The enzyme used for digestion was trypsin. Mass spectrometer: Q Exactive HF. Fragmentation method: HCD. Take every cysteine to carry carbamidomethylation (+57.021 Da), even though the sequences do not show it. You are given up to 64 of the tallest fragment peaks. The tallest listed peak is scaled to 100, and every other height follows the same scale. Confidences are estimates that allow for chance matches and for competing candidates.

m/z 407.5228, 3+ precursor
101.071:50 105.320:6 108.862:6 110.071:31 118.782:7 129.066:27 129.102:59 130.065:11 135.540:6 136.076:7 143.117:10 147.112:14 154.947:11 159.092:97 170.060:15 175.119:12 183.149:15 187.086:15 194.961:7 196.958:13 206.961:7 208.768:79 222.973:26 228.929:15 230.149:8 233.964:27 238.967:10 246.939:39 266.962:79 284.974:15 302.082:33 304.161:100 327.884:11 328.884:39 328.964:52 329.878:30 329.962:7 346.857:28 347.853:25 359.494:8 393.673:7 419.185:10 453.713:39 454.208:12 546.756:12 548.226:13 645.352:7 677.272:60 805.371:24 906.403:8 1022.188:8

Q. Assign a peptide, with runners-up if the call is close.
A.
* GAWTKEEDER [99%]

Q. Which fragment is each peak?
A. y1 (175.119); y2 (304.161); y3 (419.185); y4 (548.226); y5 (677.272); y6 (805.371); y7 (906.403); y7++ (453.713); y8++ (546.756); b2 (129.066); a2 (101.071); immonium W (159.092)

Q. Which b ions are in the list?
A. b2.

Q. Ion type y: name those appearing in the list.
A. y1, y2, y3, y4, y5, y6, y7 and y8.

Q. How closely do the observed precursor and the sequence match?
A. That is an error of -0.3 ppm, since the calculated m/z is 407.5229.